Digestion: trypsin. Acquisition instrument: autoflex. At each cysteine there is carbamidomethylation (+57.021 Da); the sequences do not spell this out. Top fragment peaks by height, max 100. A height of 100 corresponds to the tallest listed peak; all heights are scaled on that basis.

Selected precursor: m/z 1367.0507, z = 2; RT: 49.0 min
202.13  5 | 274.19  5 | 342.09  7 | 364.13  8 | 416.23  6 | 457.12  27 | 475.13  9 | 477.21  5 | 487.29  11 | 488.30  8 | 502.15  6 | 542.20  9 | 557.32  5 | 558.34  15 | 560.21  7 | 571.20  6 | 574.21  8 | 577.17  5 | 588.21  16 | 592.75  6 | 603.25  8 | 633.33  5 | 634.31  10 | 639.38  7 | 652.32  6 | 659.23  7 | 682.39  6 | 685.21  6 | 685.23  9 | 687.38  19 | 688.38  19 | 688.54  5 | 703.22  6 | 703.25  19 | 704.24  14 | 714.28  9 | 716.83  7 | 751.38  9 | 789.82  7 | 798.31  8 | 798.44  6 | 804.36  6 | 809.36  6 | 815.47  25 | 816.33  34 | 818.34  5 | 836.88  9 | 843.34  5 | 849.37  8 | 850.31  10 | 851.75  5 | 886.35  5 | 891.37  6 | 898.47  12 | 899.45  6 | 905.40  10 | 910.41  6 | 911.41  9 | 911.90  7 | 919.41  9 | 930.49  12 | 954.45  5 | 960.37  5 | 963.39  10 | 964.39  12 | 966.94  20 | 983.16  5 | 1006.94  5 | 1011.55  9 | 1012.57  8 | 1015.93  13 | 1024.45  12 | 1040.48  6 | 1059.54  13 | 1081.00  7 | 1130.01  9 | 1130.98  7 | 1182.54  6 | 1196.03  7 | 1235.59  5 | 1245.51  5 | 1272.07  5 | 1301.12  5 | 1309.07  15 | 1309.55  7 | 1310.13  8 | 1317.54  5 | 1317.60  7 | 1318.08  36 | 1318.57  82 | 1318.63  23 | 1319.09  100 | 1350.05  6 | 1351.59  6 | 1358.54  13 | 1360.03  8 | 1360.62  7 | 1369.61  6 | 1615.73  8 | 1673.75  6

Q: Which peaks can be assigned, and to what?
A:
y4+ 487.29
y5+ 558.34
y6+ 687.38
y7+ 815.47
y8+ 930.49
y9+ 1059.54
y17++ 1015.93
y19++ 1130.01
b4+ 475.13
b5+ 588.21
b6+ 703.25
b7+ 816.33
b8+ 963.39
y7-NH3+ 798.44
y14-H3PO4+ 1615.73
y15-H3PO4++ 836.88
y16-H3PO4++ 910.41
y17-H3PO4++ 966.94
y17-H2O++ 1006.94
y18-H3PO4++ 1024.45
y19-H3PO4++ 1081.00
y21-H3PO4++ 1196.03
b3-H2O+ 342.09
b4-H2O+ 457.12
b6-H2O+ 685.23
b7-H2O+ 798.31
precursor-H3PO4++ 1318.08
precursor-NH3++ 1358.54
b8+ iso1 964.39

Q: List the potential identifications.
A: EDDDIDLFGS[Phospho]DNEEEDKEAAQLR, 99%

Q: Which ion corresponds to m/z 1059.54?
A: m/z 1059.54 is y9+: the last 9 residues (EDKEAAQLR), charge 1+.